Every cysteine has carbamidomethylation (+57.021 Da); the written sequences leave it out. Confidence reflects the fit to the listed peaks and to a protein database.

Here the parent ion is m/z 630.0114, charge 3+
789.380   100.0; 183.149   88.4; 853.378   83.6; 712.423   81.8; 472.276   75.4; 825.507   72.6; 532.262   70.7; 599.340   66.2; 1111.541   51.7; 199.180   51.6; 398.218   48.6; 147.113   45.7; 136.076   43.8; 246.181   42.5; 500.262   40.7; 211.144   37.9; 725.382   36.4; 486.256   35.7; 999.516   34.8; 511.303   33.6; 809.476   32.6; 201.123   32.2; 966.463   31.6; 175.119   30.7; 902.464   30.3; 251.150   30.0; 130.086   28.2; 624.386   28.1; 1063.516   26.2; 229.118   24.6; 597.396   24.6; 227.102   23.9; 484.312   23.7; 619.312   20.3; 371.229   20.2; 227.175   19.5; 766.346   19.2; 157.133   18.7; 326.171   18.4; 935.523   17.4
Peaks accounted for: 147.113 is y_1 +K; 246.181 is y_2 +V; 472.276 is y_4 +PE; 619.312 is y_5 +M[Oxidation]; 766.346 is y_6 +M[Oxidation]; 853.378 is y_7 +S; 966.463 is y_8 +L; 1063.516 is y_9 +P; 532.262 is y_9^2; 227.175 is b_2 +LL; 484.312 is b_4 +KE; 597.396 is b_5 +L; 712.423 is b_6 +D; 825.507 is b_7 +I; 130.086 is y_1-NH3; 789.380 is y_7-CH4SO; 902.464 is y_8-CH4SO; 999.516 is y_9-CH4SO; 500.262 is y_9-CH4SO^2; 199.180 is a_2; 183.149 is internal-IP-CO; 201.123 is internal-LS; 211.144 is internal-IP; 227.102 is internal-PE; 229.118 is internal-LD; 326.171 is internal-DIP; 371.229 is internal-LKE; 486.256 is internal-KELD
Top candidate: LLKELDIPLSM[Oxidation]M[Oxidation]PEVK [firm]
Modified residues: oxidation on M11 and oxidation on M12; Mass error: +1.4 ppm; Bonds covered: 12 of 15; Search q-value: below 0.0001; Order not fixed by the main ion series: K3-E4, P13-E14

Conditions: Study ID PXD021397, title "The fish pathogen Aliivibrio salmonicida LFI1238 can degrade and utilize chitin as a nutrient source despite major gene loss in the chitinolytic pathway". Biological source: Aliivibrio salmonicida LFI1238. Experimental condition: strain: LFI1238; medium: minimal medium with 1% beta-chitin as sole carbon source; time: mid-exponential phase. Proteins were digested with trypsin. Instrument: Q Exactive, HCD.